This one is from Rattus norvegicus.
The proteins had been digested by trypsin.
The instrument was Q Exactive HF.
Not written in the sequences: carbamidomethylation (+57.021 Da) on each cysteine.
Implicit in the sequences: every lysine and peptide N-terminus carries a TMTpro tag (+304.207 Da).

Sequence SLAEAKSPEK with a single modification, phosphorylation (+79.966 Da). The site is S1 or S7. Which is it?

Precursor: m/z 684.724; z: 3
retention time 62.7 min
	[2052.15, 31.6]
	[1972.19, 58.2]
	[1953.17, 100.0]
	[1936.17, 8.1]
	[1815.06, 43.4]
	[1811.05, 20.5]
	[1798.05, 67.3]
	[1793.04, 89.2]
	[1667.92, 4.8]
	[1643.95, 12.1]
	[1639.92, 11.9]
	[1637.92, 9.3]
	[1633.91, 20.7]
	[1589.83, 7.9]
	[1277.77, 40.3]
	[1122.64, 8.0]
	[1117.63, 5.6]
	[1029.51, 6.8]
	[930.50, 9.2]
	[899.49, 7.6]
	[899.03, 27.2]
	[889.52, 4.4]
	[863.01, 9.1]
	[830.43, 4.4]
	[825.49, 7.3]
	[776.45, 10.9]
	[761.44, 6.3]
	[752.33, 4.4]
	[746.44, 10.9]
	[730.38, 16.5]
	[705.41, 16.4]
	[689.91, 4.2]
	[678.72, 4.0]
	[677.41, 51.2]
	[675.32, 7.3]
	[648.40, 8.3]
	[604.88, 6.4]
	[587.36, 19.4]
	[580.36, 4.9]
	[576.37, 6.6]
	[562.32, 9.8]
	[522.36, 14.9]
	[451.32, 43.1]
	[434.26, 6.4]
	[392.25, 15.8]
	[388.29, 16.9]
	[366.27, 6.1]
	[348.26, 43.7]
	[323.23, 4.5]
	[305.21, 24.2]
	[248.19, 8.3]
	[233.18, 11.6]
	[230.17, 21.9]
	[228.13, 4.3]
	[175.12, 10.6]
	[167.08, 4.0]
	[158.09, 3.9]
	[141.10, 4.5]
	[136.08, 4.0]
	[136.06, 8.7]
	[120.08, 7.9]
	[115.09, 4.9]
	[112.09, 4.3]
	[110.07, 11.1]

Take b1 at 392.25, b4 at 705.41 and b5 at 776.45: this evidence fits S7 and not S1. Site: S7. Peptide: SLAEAKS[Phospho]PEK.

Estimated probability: 99%
Peak annotations: {"677.41": "y3", "451.32": "y1", "1277.77": "b7-H3PO4", "2052.15": "precursor", "305.21": "whole tag", "730.38": "y7-NH3++", "705.41": "b4", "392.25": "b1", "746.44": "y4-H3PO4", "776.45": "b5", "576.37": "b3", "604.88": "b6++", "580.36": "y2", "689.91": "y7-H3PO4++", "678.72": "precursor-H2O+++"}